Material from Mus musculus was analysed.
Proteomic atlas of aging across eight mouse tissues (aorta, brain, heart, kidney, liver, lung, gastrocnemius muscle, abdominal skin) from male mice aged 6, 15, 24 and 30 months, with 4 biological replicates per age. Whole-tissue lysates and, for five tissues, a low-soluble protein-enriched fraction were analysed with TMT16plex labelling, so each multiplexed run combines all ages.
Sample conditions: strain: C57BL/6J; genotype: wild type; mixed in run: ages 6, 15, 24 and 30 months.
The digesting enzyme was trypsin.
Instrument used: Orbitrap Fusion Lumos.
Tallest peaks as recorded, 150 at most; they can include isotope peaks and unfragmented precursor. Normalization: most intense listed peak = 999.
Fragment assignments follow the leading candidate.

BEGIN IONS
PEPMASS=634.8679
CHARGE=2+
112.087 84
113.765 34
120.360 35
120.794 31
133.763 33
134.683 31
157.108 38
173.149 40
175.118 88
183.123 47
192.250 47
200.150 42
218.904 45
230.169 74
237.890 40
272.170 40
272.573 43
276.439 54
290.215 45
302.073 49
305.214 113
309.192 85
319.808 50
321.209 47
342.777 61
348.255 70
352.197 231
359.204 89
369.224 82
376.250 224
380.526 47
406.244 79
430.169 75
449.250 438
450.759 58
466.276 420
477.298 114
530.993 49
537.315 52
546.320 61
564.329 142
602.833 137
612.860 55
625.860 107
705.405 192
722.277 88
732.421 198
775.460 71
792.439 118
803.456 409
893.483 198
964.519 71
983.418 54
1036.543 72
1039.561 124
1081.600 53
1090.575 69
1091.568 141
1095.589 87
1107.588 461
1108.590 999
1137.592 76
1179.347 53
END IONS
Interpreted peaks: 175.118 (y1), 272.170 (y2), 369.224 (y3), 466.276 (y4), 537.315 (y5), 705.405 (y7), 792.439 (y8), 893.483 (y9), 376.250 (b1), 477.298 (b2), 564.329 (b3), 732.421 (b5), 803.456 (b6), 157.108 (y1-H2O), 352.197 (y3-NH3), 449.250 (y4-NH3), 546.320 (b3-H2O), 348.255 (a1), 775.460 (a6), 625.860 (p-H2O++), 112.087 (imm. R-NH3), 305.214 (whole tag)
Proposed peptide: [TMTpro]-ATSPAAPPPR
Estimated confidence: firm
Chemical formula: C50[13C]7H94N14[15N]2O16; Theoretical neutral mass: 1267.7209 Da; Share of listed intensity explained: 47%; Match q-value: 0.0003; Protein's organism: Mus musculus; Order not fixed by the main ion series: P4-A5